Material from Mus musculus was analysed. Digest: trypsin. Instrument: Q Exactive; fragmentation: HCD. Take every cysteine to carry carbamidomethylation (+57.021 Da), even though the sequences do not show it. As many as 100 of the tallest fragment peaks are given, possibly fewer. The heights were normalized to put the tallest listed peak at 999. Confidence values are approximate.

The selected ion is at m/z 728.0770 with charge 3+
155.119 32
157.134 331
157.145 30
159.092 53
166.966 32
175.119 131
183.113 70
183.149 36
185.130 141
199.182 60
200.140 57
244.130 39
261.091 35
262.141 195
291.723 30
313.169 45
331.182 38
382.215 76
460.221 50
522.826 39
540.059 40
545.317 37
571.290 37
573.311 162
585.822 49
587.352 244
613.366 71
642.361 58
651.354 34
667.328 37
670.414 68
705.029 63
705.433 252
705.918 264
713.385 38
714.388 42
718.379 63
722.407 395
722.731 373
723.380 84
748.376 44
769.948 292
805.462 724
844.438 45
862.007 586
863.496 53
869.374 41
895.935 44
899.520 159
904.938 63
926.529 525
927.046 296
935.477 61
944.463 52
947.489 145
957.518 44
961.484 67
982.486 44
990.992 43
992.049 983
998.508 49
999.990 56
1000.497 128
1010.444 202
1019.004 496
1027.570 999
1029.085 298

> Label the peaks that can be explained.
* 175.119 = y(1) +R
* 899.520 = y(7)
* 613.366 = y(10)^2 +GRI
* 705.433 = y(12)^2 +AL
* 769.948 = y(13)^2 +E
* 805.462 = y(14)^2 +A
* 862.007 = y(15)^2 +I
* 926.529 = y(16)^2 +E
* 992.049 = y(17)^2 +M
* 1027.570 = y(18)^2 +A
* 200.140 = b(2) +KA
* 331.182 = b(3) +M
* 460.221 = b(4) +E
* 573.311 = b(5) +I
* 844.438 = b(8) +AEA
* 957.518 = b(9) +L
* 585.822 = b(11)^2 +GR
* 642.361 = b(12)^2 +I
* 183.113 = b(2)-NH3
* 313.169 = b(3)-H2O
* 545.317 = a(5)
* 722.407 = prec-NH3^3
* 157.134 = internal-IA-CO
* 185.130 = internal-IA
* 261.091 = internal-ME
* 159.092 = Imm-W

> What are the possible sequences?
KAMEIAEALGRIPQTVLWR
Estimated confidence: firm

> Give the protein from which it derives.
UDP-glucuronosyltransferase 1A7 (Ugt1a7, Q6ZQM8), residues 316 to 334; the same sequence is also encoded elsewhere (other genes: 10).

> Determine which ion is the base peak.
The signal at m/z 1027.570 is annotated y(18)^2: the last 18 residues (AMEIAEALGRIPQTVLWR), charge 2+.

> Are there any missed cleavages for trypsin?
2; cleavage was missed after K1 and R11.